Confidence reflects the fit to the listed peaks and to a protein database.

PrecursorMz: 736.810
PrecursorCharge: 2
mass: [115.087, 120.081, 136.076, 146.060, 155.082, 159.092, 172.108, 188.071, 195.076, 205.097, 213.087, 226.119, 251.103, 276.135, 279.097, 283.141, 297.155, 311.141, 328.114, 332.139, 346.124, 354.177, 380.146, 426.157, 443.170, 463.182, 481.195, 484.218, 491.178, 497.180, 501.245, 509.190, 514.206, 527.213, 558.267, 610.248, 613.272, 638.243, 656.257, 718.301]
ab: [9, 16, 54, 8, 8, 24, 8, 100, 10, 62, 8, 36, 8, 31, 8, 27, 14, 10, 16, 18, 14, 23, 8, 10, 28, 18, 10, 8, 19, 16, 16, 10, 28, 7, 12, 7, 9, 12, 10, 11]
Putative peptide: ETDYFVC[Carbamidomethyl]GPQAW, 99%
Backbone bonds with an ion: 8 of 11; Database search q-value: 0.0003
Fragment annotation: F immonium 120.081, Y immonium 136.076, int GP 155.082, W immonium 159.092, y1 205.097, b2-H2O 213.087, int PQ 226.119, int DY-CO 251.103, y2 276.135, int DY 279.097, int GPQ 283.141, int PQA 297.155, int YF 311.141, b3-H2O 328.114, b3 346.124, int GPQA 354.177, int TDY 380.146, int C[Carbamidomethyl]GPQ 443.170, a4 481.195, y4-NH3 484.218, b4-H2O 491.178, y4 501.245, b4 509.190, int TDYF 527.213, y5 558.267, b5-H2O 638.243, b5 656.257, y6 718.301

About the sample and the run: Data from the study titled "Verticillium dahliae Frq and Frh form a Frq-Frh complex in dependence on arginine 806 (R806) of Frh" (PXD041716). Organism(s): Verticillium dahliae JR2. Conditions of this sample: strain: JR2; material: mycelium; medium: simulated xylem medium; time: 2 days; extract: GFP pull-down eluate. The sample was digested using trypsin. What were the spectra measured on? Q Exactive HF. Peaks come from MaxQuant's processed lists, in which most multiply charged fragments are given as 1+.